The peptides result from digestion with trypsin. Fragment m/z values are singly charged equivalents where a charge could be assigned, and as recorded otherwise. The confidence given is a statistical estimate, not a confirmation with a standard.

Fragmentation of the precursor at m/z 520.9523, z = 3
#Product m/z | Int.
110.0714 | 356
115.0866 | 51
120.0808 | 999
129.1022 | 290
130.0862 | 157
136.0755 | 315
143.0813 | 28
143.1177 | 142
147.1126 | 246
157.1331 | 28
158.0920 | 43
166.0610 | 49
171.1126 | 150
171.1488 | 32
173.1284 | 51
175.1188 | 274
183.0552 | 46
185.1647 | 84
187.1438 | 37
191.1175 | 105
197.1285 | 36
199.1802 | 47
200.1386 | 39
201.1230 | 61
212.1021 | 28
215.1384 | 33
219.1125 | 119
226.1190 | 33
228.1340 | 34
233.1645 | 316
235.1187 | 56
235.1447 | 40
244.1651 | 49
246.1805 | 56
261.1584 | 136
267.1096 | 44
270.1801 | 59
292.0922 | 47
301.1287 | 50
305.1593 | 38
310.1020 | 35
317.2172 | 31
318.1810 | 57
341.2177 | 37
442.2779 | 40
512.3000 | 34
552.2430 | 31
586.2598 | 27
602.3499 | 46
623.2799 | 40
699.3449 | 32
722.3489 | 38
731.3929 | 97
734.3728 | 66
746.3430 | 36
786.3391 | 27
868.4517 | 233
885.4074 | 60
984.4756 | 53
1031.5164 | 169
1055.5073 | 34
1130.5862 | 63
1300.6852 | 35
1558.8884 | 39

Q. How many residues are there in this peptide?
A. It has 14 residues.

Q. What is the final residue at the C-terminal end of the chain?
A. K (lysine).

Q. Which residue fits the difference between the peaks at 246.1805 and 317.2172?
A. Measured gap 71.0367 versus residue mass 71.0371: a match to alanine (A).

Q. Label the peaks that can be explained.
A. y1 +K = 147.1126, y2 +V = 246.1805, y3 +A = 317.2172, y6 +GVE = 602.3499, y7 +E = 731.3929, y8 +H = 868.4517, y9 +Y = 1031.5164, y10 +V = 1130.5862, y12 +AV = 1300.6852, b2 +LF = 261.1584, y1-H2O = 129.1022, y1-NH3 = 130.0862, a2 = 233.1645, int AV-CO = 143.1177, int AV = 171.1126, int FA-CO = 191.1175, int FA = 219.1125, int HE = 267.1096, int AVV = 270.1801, int YH = 301.1287, int FAV = 318.1810, imm H = 110.0714, imm F = 120.0808, imm Y = 136.0755

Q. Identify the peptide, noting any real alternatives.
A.
#1 LFAVVYHEGVEAVK	0.99

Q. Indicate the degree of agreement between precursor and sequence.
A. Error +0.2 ppm vs. calculated m/z 520.9522.